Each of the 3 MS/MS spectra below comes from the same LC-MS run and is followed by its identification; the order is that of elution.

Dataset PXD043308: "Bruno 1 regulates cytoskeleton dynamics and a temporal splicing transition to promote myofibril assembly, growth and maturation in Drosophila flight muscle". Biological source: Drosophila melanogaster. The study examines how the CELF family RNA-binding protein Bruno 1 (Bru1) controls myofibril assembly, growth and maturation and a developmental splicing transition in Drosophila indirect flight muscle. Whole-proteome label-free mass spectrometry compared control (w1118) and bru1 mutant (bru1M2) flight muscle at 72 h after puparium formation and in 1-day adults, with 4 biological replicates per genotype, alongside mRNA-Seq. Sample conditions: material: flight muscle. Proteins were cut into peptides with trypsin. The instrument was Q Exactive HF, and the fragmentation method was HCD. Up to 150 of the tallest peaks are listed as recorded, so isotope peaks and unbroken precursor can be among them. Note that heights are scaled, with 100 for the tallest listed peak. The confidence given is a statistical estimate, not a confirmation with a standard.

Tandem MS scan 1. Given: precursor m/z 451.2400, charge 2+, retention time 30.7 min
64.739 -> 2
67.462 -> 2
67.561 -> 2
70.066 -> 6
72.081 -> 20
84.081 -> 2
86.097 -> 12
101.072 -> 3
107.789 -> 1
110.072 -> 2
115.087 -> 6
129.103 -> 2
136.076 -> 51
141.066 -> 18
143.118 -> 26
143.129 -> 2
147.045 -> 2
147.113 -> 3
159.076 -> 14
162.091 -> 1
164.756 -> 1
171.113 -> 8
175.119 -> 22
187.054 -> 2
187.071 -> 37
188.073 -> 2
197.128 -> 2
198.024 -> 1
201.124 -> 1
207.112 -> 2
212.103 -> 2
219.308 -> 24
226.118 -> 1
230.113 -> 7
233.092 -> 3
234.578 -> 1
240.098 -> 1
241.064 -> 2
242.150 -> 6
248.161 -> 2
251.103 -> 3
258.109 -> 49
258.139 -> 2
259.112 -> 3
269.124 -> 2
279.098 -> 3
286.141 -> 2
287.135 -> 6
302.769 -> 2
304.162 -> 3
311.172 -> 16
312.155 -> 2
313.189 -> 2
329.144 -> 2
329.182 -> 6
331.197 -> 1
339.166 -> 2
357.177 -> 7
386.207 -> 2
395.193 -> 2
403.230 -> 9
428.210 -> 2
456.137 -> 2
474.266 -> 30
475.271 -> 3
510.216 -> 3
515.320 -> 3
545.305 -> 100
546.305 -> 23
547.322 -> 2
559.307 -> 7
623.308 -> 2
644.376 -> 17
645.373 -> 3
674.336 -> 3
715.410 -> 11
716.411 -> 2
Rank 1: ADAVAAVER
Probability: 99%
Matched intensity: 65%; Stretches of unproven order: A1-D2
Explained peaks: imm(V) at 72.081 | int(AV-CO) at 143.118 | a2 at 159.076 | int(AV) at 171.113 | y1 at 175.119 | b2 at 187.071 | b2 isotope at 188.073 | a3 at 230.113 | b3-H2O at 240.098 | int(AVA) at 242.150 | b3 at 258.109 | b3 isotope at 259.112 | int(DAV) at 286.141 | y2-NH3 at 287.135 | y2 at 304.162 | int(AVAA) at 313.189 | a4 at 329.182 | b4-H2O at 339.166 | b4 at 357.177 | y3-NH3 at 386.207 | y3 at 403.230 | b5 at 428.210 | y4 at 474.266 | y4 isotope at 475.271 | y5 at 545.305 | y5 isotope at 546.305 | y6 at 644.376 | y7 at 715.410 | y7 isotope at 716.411

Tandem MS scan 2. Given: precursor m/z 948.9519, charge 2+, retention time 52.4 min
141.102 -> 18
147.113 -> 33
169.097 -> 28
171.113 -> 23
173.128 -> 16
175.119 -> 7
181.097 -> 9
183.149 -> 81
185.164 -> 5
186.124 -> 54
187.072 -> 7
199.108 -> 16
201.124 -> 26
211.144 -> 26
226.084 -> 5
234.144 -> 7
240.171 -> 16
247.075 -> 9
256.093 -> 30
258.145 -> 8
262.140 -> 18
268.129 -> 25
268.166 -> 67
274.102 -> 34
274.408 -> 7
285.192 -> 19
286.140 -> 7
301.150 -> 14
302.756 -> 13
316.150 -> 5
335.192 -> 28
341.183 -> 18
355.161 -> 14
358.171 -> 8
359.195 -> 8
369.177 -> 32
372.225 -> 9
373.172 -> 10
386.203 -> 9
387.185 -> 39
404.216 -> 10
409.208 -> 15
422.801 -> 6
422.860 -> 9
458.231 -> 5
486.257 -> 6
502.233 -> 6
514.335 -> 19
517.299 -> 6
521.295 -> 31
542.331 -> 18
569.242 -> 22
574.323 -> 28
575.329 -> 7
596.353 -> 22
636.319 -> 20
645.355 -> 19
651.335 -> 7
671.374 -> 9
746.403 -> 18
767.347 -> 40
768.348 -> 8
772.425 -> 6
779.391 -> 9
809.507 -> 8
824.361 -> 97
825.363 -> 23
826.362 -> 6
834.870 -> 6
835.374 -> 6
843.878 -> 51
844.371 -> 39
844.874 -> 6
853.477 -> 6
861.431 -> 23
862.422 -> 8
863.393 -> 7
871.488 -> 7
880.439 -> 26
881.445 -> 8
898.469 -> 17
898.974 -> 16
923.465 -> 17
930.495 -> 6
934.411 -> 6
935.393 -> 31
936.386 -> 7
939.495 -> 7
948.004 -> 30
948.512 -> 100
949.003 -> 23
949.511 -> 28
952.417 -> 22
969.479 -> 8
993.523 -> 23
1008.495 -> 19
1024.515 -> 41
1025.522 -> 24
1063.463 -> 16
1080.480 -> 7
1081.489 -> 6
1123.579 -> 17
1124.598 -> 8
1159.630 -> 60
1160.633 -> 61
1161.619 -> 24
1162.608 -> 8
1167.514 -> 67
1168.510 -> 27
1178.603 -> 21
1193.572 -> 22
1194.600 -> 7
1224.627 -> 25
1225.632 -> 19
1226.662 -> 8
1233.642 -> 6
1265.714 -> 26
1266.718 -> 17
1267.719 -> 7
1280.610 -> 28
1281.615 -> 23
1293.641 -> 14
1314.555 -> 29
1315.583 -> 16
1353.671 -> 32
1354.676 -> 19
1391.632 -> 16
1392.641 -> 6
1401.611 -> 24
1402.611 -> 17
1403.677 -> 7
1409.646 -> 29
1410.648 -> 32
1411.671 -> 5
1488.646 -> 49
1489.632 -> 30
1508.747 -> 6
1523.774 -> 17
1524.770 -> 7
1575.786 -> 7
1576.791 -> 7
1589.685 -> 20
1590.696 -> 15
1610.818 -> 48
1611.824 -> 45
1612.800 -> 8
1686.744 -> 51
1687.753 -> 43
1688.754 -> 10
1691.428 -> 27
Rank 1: PLPTSSFSQQGPTC[+57.0215]FDK
Probability: 90%
Matched intensity: 29%; Stretches of unproven order: P1-L2, S6-F7, P12-T13
Explained peaks: y1 at 147.113 | a2 at 183.149 | b2 at 211.144 | y2 at 262.140 | int(PTS-H2O) at 268.129 | int(PTS) at 286.140 | int(PTSS) at 373.172 | y3 at 409.208 | y4 at 569.242 | y6 at 767.347 | y6 isotope at 768.348 | y7 at 824.361 | y7 isotope at 825.363 | y7 2nd isotope at 826.362 | y15-H2O++ at 834.870 | y15-H2O++ isotope at 835.374 | y15++ at 843.878 | y8-H2O at 934.411 | y8-NH3 at 935.393 | y8 at 952.417 | y9-NH3 at 1063.463 | y9 at 1080.480 | y9 isotope at 1081.489 | y10 at 1167.514 | y10 isotope at 1168.510 | y12 at 1401.611 | y12 isotope at 1402.611 | y13 at 1488.646 | y14 at 1589.685 | y14 isotope at 1590.696 | y15 at 1686.744 | y15 isotope at 1687.753 | y15 2nd isotope at 1688.754

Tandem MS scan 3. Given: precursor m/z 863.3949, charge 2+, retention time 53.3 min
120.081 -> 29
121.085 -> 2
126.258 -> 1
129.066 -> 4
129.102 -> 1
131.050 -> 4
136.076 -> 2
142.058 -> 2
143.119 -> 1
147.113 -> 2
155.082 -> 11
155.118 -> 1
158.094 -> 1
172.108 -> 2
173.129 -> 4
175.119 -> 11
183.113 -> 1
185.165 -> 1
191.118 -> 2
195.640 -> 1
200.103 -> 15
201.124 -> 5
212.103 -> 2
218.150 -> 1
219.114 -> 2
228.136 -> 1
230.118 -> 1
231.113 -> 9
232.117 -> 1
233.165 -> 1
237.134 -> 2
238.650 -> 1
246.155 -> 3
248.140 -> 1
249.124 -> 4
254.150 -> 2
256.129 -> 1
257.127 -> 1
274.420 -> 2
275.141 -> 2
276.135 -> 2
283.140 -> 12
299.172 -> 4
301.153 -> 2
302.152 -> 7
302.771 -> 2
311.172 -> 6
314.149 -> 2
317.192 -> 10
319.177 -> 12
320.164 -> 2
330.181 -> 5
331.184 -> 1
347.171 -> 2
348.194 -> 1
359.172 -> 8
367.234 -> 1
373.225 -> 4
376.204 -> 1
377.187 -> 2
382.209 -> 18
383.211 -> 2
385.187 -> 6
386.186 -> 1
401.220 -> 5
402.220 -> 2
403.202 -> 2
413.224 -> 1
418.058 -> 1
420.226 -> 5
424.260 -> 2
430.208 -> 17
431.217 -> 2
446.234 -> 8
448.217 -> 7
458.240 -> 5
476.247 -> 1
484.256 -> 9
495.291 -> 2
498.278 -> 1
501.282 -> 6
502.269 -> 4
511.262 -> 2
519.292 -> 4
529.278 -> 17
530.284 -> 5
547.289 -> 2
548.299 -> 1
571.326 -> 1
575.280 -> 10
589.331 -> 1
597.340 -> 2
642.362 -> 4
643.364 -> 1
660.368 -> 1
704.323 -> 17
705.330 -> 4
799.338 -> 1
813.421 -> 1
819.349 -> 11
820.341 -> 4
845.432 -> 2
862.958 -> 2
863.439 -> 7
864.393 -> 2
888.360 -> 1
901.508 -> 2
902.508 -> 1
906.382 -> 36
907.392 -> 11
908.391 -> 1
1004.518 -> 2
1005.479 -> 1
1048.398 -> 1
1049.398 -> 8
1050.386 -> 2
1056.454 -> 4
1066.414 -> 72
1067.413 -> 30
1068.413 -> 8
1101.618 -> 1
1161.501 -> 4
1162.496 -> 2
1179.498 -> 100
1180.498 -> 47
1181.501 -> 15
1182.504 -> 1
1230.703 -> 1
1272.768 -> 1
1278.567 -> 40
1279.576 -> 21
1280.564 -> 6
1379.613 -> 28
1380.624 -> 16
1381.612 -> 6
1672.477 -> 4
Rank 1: AGAFTVLC[+57.0215]SDEEEAAR
Probability: 99%
Matched intensity: 74%; Stretches of unproven order: A1-G2
Explained peaks: imm(F) at 120.081 | imm(F) isotope at 121.085 | b2 at 129.066 | y1-NH3 at 158.094 | a3 at 172.108 | int(TV-CO) at 173.129 | y1 at 175.119 | int(TV-H2O) at 183.113 | int(AF-CO) at 191.118 | b3 at 200.103 | int(TV) at 201.124 | int(AF) at 219.114 | int(FT-H2O) at 231.113 | int(FT-H2O) isotope at 232.117 | y2 at 246.155 | int(FT) at 249.124 | int(GAF) at 276.135 | int(AFT-H2O) at 302.152 | y3 at 317.192 | a4 at 319.177 | int(AFT) at 320.164 | int(FTV-H2O) at 330.181 | int(FTV-H2O) isotope at 331.184 | b4 at 347.171 | int(FTV) at 348.194 | a5 at 420.226 | b5-H2O at 430.208 | y4 at 446.234 | b5 at 448.217 | a6 at 519.292 | b6-H2O at 529.278 | b6-H2O isotope at 530.284 | b6 at 547.289 | y5 at 575.280 | b7-H2O at 642.362 | b7-H2O isotope at 643.364 | b7 at 660.368 | y6 at 704.323 | y6 isotope at 705.330 | y7 at 819.349 | y8 at 906.382 | y8 isotope at 907.392 | y8 2nd isotope at 908.391 | y9-H2O at 1048.398 | y9 at 1066.414 | y9 isotope at 1067.413 | y9 2nd isotope at 1068.413 | y10 at 1179.498 | y10 isotope at 1180.498 | y10 2nd isotope at 1181.501 | y10 3rd isotope at 1182.504 | y11 at 1278.567 | y11 isotope at 1279.576 | y12 at 1379.613 | y12 isotope at 1380.624